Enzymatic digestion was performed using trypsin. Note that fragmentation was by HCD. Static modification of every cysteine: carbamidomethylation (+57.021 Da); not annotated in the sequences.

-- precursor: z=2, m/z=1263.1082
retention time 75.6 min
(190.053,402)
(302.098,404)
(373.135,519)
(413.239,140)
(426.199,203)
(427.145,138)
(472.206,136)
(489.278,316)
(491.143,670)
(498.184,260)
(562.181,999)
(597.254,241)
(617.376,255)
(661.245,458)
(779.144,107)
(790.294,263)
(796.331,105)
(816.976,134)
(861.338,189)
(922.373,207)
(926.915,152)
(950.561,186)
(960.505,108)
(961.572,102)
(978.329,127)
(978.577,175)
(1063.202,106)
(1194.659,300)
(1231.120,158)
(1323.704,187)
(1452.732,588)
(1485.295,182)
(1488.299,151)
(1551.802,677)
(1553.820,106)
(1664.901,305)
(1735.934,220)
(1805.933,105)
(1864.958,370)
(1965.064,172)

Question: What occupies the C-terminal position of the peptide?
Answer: Arginine, i.e. R.

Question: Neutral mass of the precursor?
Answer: The m/z less the proton mass (1.00728), all multiplied by 2, is 2524.202 Da.

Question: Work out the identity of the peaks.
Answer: y(4) 489.28; y(5) +K 617.38; y(8) +TFI 978.58; y(10) +SE 1194.66; y(11) +E 1323.70; y(12) +E 1452.73; y(13) +V 1551.80; y(14) +I 1664.90; y(15) +A 1735.93; y(16) +E 1864.96; b(1) +(ac)-M(ox) 190.05; b(4) +EGD 491.14; b(5) +A 562.18; b(6) +V 661.25; b(7) +E 790.29; b(8) +A 861.34; b(4)-CH4SO 427.15; b(5)-CH4SO 498.18; b(6)-CH4SO 597.25; internal EGD 302.10; internal EGDA 373.14; internal VEAI 413.24

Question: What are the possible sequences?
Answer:
- (ac)-M(ox)EGDAVEAIVEESETFIKGKER (secure, 99%)

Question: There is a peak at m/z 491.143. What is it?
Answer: Ion: b(4). m/z: 491.143. Corresponds to the first 4 residues (MEGD), charge 1+.

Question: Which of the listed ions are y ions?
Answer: y4, y5, y8, y10, y11, y12, y13, y14, y15 and y16.